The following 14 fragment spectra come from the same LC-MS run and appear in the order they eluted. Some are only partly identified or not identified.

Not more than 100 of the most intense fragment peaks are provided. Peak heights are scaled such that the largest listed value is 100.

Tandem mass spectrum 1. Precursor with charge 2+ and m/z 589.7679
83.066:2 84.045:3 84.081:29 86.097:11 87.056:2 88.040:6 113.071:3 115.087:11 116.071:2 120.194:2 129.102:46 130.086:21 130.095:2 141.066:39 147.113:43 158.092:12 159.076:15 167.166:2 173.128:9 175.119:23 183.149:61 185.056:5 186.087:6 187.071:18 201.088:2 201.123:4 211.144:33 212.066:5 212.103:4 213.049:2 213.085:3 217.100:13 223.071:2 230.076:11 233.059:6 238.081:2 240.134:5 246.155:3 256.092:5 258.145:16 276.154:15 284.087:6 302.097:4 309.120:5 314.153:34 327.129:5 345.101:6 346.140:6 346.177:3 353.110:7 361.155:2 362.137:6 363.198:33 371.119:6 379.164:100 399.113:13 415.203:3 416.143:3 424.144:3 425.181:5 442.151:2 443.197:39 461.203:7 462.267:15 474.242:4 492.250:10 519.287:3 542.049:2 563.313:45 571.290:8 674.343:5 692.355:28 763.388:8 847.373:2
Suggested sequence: ADDNAETVSTR
Confidence in the match: 99%
Modifications: none | Chemical formula: C45H75N15O22 | Calculated monoisotopic mass: 1177.5211 Da | Explained intensity: 27% | Bonds covered: 8 of 10
Annotation: imm E-H2O 84.045, imm N 87.056, imm D 88.040, y1-NH3 158.092, a2 159.076, y1 175.119, b2 187.071, b3-H2O 284.087, b3 302.097, internal DDN 345.101, y3-NH3 346.177, y3 363.198, b4-NH3 399.113, b4 416.143, y4 462.267, y5 563.313, y6-H2O 674.343, y6 692.355, y7 763.388

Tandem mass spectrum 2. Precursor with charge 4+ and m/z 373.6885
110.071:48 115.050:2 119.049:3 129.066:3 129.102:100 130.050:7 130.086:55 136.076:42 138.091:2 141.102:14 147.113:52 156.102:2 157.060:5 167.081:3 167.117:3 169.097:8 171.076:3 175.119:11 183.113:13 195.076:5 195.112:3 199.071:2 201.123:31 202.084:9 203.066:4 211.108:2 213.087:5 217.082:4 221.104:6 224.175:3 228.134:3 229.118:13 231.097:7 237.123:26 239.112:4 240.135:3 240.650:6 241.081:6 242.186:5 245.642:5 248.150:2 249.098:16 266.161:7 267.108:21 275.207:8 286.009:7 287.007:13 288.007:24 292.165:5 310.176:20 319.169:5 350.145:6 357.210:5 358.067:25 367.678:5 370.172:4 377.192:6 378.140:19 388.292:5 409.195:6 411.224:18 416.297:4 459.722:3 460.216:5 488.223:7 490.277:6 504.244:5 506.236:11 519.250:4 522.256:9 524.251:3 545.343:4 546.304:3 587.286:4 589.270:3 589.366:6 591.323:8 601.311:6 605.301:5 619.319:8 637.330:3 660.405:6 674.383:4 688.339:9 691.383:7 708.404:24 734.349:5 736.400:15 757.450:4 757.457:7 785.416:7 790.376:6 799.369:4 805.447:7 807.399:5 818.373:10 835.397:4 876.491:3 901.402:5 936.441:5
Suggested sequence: VEEHKLDTETYK
Confidence in the match: 90%
Modifications: none | Chemical formula: C65H102N16O24 | Calculated monoisotopic mass: 1490.7253 Da | Explained intensity: 45% | Bonds covered: 5 of 11
Annotation: imm H 110.071, y1-H2O 129.102, y1-NH3 130.086, imm Y 136.076, y1 147.113, a2 201.123, b2-H2O 211.108, b2 229.118, y2-H2O 292.165, y2 310.176, internal KLD 357.210, y3 411.224, y4-H2O 522.256, b5-H2O 605.301, a6 708.404, b6 736.400
Looks chimeric with: HEKIEVPASNIKK (4+, m/z 373.97): b2 267.108, y2 275.207, y3 388.292, y5 589.366, b5 637.330, y6 660.405, y7 757.457

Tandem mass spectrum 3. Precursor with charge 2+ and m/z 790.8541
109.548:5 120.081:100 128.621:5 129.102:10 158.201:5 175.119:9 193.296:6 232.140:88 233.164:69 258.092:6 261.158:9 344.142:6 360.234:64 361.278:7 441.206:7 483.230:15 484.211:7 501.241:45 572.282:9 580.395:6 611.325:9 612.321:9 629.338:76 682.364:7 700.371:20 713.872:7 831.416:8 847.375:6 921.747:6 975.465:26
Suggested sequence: FLDDDGSMAPGDGRK
Confidence in the match: 90%
Modifications: none | Chemical formula: C65H101N19O25S | Calculated monoisotopic mass: 1579.6937 Da | Explained intensity: 64% | Bonds covered: 6 of 14
Annotation: imm F 120.081, y1-H2O 129.102, a2 233.164, b2 261.158, internal LDD 344.142, y3 360.234, internal PGDGR 483.230, y6-H2O 611.325, y6 629.338, y7-H2O 682.364, y7 700.371, y8 831.416, y10 975.465

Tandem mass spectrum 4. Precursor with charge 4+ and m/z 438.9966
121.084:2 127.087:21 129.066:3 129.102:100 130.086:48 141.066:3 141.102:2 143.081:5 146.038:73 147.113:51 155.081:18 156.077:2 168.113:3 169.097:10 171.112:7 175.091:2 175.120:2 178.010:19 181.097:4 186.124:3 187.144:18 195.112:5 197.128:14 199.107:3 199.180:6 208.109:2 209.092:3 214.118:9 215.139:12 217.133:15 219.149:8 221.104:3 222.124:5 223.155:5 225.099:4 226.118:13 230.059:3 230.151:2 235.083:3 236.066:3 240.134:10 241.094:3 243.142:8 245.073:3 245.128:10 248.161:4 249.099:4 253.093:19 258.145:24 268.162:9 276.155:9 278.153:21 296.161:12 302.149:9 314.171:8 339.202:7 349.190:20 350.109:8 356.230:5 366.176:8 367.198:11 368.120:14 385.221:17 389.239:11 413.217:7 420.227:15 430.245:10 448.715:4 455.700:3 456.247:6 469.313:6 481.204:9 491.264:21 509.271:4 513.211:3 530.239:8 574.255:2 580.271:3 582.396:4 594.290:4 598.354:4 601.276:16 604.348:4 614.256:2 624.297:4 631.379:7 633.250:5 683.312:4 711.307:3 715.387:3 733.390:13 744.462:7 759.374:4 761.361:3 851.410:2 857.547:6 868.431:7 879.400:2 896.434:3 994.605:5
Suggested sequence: KGPFVDDHLINKIEK
Confidence in the match: 99%
Modifications: none | Chemical formula: C80H129N21O23 | Calculated monoisotopic mass: 1751.9570 Da | Explained intensity: 38% | Bonds covered: 9 of 14
Annotation: y1-H2O 129.102, y1-NH3 130.086, y1 147.113, b2-H2O 168.113, b2-NH3 169.097, b2 186.124, y2-H2O 258.145, y2 276.155, internal GPF 302.149, internal INK 356.230, internal DHL 366.176, internal DDH 368.120, y3 389.239, b4-NH3 413.217, b4 430.245, b8++ 448.715, internal LINK 469.313, internal DDHL 481.204, internal PFVDD 574.255, y5 631.379, internal PFVDDH 711.307, y6 744.462, b7 759.374, y7 857.547, a8 868.431, b8-NH3 879.400, b8 896.434, y8 994.605

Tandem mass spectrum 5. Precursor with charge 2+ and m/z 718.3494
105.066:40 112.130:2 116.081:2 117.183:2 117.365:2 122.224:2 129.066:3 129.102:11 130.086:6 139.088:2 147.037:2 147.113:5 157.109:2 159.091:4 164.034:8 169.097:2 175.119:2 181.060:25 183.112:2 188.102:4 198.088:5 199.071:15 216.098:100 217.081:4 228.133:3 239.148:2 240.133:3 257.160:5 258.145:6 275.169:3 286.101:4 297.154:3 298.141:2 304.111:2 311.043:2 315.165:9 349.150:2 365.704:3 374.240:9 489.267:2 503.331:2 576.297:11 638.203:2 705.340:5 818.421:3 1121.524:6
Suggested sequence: SQVSDTLESDVQK
Confidence in the match: 99%
Modifications: none | Chemical formula: C58H98N16O26 | Calculated monoisotopic mass: 1434.6838 Da | Explained intensity: 65% | Bonds covered: 9 of 12
Annotation: y1-H2O 129.102, y1-NH3 130.086, y1 147.113, a2 188.102, b2-H2O 198.088, b2-NH3 199.071, b2 216.098, internal DT 217.081, internal QV 228.133, y2-H2O 257.160, y2-NH3 258.145, y2 275.169, internal SDT-H2O 286.101, b3-H2O 297.154, b3-NH3 298.141, internal SDT 304.111, b3 315.165, y3 374.240, y4 489.267, y5 576.297, y6 705.340, y7 818.421, y10 1121.524

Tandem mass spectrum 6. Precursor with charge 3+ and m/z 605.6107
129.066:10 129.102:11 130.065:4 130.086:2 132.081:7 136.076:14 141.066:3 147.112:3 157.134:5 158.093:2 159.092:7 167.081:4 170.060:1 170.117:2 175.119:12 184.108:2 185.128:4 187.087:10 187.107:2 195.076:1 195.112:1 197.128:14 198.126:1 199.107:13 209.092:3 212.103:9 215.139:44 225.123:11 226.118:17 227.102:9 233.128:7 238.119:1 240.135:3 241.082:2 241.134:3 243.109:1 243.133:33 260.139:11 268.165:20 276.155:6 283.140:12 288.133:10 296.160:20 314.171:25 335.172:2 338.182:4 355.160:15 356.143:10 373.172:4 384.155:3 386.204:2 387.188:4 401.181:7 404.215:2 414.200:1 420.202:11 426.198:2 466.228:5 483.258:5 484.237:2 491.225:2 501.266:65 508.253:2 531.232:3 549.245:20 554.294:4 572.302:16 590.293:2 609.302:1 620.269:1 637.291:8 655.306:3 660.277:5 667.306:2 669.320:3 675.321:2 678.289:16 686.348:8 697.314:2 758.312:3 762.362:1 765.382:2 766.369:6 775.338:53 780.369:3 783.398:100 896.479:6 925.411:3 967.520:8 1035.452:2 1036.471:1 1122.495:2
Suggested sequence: TWNKYSPYPEEMNR
Confidence in the match: 99%
Modifications: none | Chemical formula: C81H115N21O25S | Calculated monoisotopic mass: 1813.8094 Da | Explained intensity: 23% | Bonds covered: 8 of 13
Annotation: imm Y 136.076, y1-NH3 158.093, imm W 159.092, y1 175.119, a2 260.139, b2 288.133, internal PEE 356.143, y3 420.202, y4-H2O 531.232, y4 549.245, y5-H2O 660.277, b5-H2O 675.321, y5 678.289, y6-NH3 758.312, b6-H2O 762.362, y6 775.338, b6 780.369, y8 1035.452, y9 1122.495

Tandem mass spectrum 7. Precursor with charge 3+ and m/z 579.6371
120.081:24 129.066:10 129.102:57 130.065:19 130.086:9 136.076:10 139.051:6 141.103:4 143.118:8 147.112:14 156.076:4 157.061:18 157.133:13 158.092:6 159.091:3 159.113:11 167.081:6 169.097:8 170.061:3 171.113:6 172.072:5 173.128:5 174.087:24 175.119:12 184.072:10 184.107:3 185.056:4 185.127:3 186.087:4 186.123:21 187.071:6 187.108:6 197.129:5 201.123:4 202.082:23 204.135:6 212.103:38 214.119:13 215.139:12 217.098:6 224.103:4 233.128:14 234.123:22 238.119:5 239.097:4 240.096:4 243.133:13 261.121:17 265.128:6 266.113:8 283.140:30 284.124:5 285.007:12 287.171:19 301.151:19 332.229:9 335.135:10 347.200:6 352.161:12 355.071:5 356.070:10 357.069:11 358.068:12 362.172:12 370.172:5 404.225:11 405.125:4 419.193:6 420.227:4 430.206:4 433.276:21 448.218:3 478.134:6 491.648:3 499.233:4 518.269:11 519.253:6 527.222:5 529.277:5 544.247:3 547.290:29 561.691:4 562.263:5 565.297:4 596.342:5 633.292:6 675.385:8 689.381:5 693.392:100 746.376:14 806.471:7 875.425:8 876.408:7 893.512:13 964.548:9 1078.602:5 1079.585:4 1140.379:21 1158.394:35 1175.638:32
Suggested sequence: NSVNFPNASLPYTGKK
Confidence in the match: 80%
Runners-up: NSVNFPNASIPYTGKK (prob. 15%)
Annotation, assuming the first: imm F 120.081, y1-H2O 129.102, y1-NH3 130.086, imm Y 136.076, y1 147.112, a2 174.087, b2-H2O 184.072, b2-NH3 185.056, b2 202.082, b3-H2O 283.140, b3-NH3 284.124, internal TGK 287.171, b3 301.151, y3 332.229, y6++ 347.200, internal PYT 362.172, internal PNAS 370.172, internal PYTG 419.193, internal FPNA 430.206, y4 433.276, internal SVNF 448.218, b5-H2O 544.247, internal PYTGK 547.290, b5 562.263, y5 596.342, y6-H2O 675.385, y6 693.392, y7 806.471, y8 893.512, y9 964.548, y11 1175.638

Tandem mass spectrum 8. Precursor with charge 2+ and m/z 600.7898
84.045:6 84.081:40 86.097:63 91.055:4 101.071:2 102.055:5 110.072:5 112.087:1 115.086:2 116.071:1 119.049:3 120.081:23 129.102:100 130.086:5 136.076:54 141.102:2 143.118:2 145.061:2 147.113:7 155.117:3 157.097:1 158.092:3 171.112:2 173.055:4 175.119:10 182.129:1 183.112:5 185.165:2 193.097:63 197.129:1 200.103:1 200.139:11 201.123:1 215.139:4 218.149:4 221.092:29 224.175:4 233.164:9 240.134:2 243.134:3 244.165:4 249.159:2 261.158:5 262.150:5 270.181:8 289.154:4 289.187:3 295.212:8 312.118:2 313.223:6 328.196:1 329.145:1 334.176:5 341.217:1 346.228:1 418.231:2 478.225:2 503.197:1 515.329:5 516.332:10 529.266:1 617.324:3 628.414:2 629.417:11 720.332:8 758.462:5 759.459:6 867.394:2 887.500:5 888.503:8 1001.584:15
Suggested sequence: GYLFCAQEAAK
Confidence in the match: 99%
Modifications: none | Chemical formula: C54H81N13O16S | Calculated monoisotopic mass: 1199.5645 Da | Explained intensity: 72% | Bonds covered: 8 of 10
Annotation: imm E-H2O 84.045, imm K-NH3 84.081, imm L/I 86.097, imm Q 101.071, imm E 102.055, imm F 120.081, y1-H2O 129.102, y1-NH3 130.086, imm Y 136.076, y1 147.113, a2 193.097, internal AQ 200.103, y2-H2O 200.139, y2-NH3 201.123, y2 218.149, b2 221.092, internal LF-CO 233.164, internal LF 261.158, y3 289.187, internal AQE 329.145, b3 334.176, y4 418.231, y5-NH3 529.266, y6 617.324, y7 720.332, y8 867.394

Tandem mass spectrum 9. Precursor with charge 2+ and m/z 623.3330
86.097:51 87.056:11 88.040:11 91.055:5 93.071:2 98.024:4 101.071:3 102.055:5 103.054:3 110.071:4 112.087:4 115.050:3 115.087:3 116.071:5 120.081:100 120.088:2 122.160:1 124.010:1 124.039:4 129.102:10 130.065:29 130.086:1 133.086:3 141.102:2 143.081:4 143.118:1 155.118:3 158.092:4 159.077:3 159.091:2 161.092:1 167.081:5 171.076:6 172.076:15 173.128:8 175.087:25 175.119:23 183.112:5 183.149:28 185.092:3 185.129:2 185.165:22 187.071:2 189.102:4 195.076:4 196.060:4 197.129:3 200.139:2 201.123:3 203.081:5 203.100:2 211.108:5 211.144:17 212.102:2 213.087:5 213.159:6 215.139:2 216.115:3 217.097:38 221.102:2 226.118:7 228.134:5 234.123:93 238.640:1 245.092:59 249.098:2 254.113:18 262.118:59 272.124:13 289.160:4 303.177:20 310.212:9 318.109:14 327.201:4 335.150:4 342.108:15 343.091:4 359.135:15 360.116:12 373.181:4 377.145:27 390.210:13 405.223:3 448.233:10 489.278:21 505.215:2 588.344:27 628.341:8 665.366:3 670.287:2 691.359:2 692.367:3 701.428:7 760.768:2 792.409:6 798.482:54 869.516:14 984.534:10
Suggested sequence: NFDAPIVVTNR
Confidence in the match: 99%
Modifications: none | Chemical formula: C55H88N16O17 | Calculated monoisotopic mass: 1244.6513 Da | Explained intensity: 65% | Bonds covered: 9 of 10
Annotation: imm L/I 86.097, a1 87.056, imm D 88.040, imm R-NH3 112.087, imm F 120.081, y1-NH3 158.092, internal DA-CO 159.077, internal VT-CO 173.128, y1 175.119, internal VT-H2O 183.112, internal PI-CO 183.149, internal IV-CO 185.165, internal DA 187.071, internal VT 201.123, internal PI 211.144, internal IV 213.159, a2 234.123, b2-NH3 245.092, b2 262.118, y2 289.160, internal PIV 310.212, b3-H2O 359.135, b3-NH3 360.116, y3-NH3 373.181, b3 377.145, y3 390.210, y4 489.278, y5 588.344, y6 701.428, y7 798.482, y8 869.516, y9 984.534

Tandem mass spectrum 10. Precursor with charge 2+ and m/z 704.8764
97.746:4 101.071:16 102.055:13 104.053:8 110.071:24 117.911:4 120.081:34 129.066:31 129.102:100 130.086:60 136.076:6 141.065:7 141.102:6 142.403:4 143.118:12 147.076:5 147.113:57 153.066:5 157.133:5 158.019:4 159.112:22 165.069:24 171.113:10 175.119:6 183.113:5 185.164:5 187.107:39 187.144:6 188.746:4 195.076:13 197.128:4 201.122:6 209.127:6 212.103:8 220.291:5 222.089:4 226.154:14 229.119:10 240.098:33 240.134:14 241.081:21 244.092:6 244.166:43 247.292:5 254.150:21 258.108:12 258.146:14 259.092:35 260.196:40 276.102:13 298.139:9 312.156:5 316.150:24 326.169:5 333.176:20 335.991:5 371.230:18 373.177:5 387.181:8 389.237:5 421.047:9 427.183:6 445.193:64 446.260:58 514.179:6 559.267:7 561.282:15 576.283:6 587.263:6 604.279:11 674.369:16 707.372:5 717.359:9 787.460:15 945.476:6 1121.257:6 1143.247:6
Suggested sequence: EQLNHLLDLGEK
Confidence in the match: 99%
Modifications: none | Chemical formula: C61H101N17O21 | Calculated monoisotopic mass: 1407.7358 Da | Explained intensity: 43% | Bonds covered: 7 of 11
Annotation: imm Q 101.071, a1 102.055, imm H 110.071, y1-H2O 129.102, y1-NH3 130.086, y1 147.113, b2-H2O 240.098, b2-NH3 241.081, b2 258.108, y2-H2O 258.146, y3-NH3 316.150, y3 333.176, y4 446.260, y5 561.282, b5-H2O 604.279, y6 674.369, b6-H2O 717.359, y7 787.460, b8-H2O 945.476

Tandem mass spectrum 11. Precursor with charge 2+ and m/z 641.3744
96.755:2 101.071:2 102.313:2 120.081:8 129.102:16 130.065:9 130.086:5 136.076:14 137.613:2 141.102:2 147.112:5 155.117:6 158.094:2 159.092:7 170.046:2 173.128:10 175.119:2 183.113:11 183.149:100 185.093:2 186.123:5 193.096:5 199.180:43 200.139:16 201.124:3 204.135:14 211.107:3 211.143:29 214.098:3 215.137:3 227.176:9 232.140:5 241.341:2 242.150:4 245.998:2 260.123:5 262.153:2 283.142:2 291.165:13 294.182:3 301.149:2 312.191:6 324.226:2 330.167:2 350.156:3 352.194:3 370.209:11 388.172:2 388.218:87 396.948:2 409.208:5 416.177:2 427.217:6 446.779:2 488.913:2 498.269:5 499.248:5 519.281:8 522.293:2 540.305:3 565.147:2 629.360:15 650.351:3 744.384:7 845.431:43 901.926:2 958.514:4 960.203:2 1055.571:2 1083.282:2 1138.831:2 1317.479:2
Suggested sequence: LLPLTDLQPSGK
Confidence in the match: 99%
Modifications: none | Chemical formula: C58H100N14O18 | Calculated monoisotopic mass: 1280.7340 Da | Explained intensity: 73% | Bonds covered: 9 of 11
Annotation: imm Q 101.071, y1-H2O 129.102, y1-NH3 130.086, y1 147.112, internal LP-CO 183.149, internal PS 185.093, y2-H2O 186.123, a2 199.180, y2 204.135, internal LP 211.143, internal LT 215.137, b2 227.176, internal LQ 242.150, y3 291.165, internal PLT-H2O 294.182, internal PLT 312.191, b3 324.226, internal LTD 330.167, y4-H2O 370.209, y4 388.218, internal PLTD 427.217, y5-H2O 498.269, y5-NH3 499.248, y10-H2O++ 519.281, internal PLTDL 540.305, y6 629.360, y7 744.384, y8 845.431, y9 958.514, y10 1055.571

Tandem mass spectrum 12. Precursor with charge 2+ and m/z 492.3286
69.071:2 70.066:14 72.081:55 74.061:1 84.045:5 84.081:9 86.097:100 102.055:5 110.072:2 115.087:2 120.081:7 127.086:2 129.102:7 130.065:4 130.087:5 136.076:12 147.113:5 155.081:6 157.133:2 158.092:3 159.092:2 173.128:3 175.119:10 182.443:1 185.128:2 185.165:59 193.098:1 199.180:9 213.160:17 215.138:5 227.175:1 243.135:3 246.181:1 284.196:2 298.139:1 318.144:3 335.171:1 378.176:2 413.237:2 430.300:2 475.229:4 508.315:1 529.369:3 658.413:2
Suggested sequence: VLLEVALVK
Confidence in the match: 99%
Modifications: none | Chemical formula: C47H86N10O12 | Calculated monoisotopic mass: 982.6427 Da | Explained intensity: 78% | Bonds covered: 6 of 8
Annotation: imm V 72.081, imm E-H2O 84.045, imm K-NH3 84.081, imm L/I 86.097, imm E 102.055, y1-H2O 129.102, y1-NH3 130.087, y1 147.113, internal AL-CO 157.133, internal AL 185.128, a2 185.165, internal LL-CO 199.180, b2 213.160, internal LE-CO 215.138, internal LL 227.175, internal LE 243.135, y2 246.181, internal VAL 284.196, internal LEVA 413.237, y4 430.300, y5 529.369, y6 658.413

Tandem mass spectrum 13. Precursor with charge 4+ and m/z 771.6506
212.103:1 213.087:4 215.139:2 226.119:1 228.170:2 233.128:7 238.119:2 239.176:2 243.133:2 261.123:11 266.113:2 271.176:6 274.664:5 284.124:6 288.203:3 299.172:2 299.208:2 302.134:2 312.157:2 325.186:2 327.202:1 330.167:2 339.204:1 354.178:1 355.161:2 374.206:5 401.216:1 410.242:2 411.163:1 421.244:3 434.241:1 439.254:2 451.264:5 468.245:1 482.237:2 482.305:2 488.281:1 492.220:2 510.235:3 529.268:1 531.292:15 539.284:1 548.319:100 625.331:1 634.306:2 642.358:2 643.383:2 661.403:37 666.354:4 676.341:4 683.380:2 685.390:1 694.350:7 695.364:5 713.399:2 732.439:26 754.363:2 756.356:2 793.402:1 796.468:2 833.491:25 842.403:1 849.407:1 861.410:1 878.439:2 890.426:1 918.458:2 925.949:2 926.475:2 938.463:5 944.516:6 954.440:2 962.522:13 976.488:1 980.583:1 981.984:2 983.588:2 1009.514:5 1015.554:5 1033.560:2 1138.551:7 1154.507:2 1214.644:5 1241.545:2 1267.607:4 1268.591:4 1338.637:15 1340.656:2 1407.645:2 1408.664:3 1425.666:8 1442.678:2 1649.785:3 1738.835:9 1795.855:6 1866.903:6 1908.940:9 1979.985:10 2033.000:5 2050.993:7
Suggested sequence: AIVDASHPFAEEASKNAIGAAAETAIPYIR
Confidence in the match: 99%
Modifications: none | Chemical formula: C137H215N37O44 | Calculated monoisotopic mass: 3082.5724 Da | Explained intensity: 78% | Bonds covered: 19 of 29
Annotation: internal PY-CO 233.128, internal PY 261.123, y2-NH3 271.176, y4++ 274.664, internal AET-H2O 284.124, y2 288.203, internal NAI 299.172, internal AET 302.134, internal IPY 374.206, internal ASKN 401.216, internal DASH 411.163, y3-NH3 434.241, y3 451.264, y4-NH3 531.292, b6-H2O 539.284, y4 548.319, b12++ 634.306, y5 661.403, a7 666.354, b7-H2O 676.341, b7 694.350, y6 732.439, y7 833.491, b17-NH3++ 861.410, b27+++ 878.439, b18++ 926.475, b9 938.463, y8-H2O 944.516, y8 962.522, b20-NH3++ 981.984, b10 1009.514, y9-H2O 1015.554, y9 1033.560, b11 1138.551, y12-H2O 1214.644, b12 1267.607, b13 1338.637, b14-H2O 1407.645, b14 1425.666, b16-H2O 1649.785, b17 1738.835, b19 1908.940, b20 1979.985, b21-H2O 2033.000, b21 2050.993

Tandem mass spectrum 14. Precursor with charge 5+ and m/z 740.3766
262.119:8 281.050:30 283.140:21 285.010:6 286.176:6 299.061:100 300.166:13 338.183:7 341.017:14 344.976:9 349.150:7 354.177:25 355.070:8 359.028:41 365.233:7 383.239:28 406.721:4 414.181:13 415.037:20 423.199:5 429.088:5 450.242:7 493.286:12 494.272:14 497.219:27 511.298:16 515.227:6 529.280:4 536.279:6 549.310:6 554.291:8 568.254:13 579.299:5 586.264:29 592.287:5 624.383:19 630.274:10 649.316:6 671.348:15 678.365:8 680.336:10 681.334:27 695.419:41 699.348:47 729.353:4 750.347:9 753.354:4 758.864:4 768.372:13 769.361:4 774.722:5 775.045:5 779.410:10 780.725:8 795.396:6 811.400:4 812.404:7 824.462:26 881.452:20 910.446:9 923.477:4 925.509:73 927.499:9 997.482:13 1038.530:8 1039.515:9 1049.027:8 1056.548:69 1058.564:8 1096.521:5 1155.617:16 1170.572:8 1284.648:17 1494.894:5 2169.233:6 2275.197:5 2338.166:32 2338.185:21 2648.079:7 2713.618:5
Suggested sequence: TVPQGMTALLSFNPQQSLKENEEVMTEALQHVK
Confidence in the match: 90%
Modifications: none | Chemical formula: C160H261N43O53S2 | Calculated monoisotopic mass: 3696.8491 Da | Explained intensity: 45% | Bonds covered: 10 of 32
Annotation: internal PQG 283.140, internal TAL 286.176, internal SFN 349.150, internal PQQ 354.177, y3 383.239, internal PQGM 414.181, internal ALQH 450.242, y4-H2O 493.286, y4-NH3 494.272, y4 511.298, internal PQGMT 515.227, internal PQQSL 554.291, internal PQGMTA 586.264, y5 624.383, y6 695.419, b8-H2O 768.372, y7 824.462, b9-H2O 881.452, y8 925.509, y9-H2O 1038.530, y9-NH3 1039.515, y9 1056.548, y10 1155.617, y11 1284.648, y20 2338.166

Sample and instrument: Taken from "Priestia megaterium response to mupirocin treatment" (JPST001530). This sample is of Priestia megaterium NBRC 15308 = ATCC 14581 origin. The protein sample was treated with trypsin for digestion. The instrument in this experiment was Q Exactive.